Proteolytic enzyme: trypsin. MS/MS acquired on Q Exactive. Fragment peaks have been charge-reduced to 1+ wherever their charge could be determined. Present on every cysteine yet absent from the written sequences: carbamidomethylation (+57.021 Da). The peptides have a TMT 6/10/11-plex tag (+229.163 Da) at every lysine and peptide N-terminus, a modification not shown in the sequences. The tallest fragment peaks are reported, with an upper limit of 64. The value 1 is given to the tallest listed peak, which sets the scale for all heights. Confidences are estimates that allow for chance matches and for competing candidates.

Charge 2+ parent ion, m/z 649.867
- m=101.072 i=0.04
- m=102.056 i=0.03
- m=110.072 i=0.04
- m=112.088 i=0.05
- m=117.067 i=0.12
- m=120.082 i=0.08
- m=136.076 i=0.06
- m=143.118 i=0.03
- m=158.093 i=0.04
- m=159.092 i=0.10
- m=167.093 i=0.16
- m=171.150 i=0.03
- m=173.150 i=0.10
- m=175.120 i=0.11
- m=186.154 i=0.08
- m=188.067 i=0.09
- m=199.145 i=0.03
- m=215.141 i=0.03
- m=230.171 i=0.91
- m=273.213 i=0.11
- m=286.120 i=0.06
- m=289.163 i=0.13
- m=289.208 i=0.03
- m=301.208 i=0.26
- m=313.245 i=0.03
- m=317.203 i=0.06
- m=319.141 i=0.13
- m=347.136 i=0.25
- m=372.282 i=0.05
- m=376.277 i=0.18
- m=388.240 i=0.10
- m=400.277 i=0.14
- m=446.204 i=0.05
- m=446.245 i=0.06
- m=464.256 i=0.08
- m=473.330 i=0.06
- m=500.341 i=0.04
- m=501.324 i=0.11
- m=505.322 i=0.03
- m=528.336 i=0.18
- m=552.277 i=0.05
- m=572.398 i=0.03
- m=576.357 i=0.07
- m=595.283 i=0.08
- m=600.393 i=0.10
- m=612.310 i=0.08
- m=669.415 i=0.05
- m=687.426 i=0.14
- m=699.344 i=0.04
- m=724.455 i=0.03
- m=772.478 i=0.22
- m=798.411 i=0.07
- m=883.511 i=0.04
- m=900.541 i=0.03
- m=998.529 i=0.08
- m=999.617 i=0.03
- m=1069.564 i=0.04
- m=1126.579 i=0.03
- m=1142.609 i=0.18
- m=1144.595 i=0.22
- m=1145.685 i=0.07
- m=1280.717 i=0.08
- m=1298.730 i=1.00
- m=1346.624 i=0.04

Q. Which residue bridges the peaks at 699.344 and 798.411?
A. The peaks are 99.067 apart, matching valine (V) with residue mass 99.068.

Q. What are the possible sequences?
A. ASIVSPPEGGR
How sure: 99%
Competing matches: none in contention

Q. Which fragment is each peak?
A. 175.120 y1, 289.163 y3, 612.310 y6, 699.344 y7, 798.411 y8, 998.529 y10, 301.208 b1, 388.240 b2, 501.324 b3, 600.393 b4, 687.426 b5, 158.093 y1-NH3, 595.283 y6-NH3, 669.415 b5-H2O, 273.213 a1, 473.330 a3, 572.398 a4, 1298.730 p, 102.056 immonium E, 112.088 immonium R-NH3, 230.171 intact tag

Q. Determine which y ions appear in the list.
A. y1, y3, y6, y7, y8 and y10.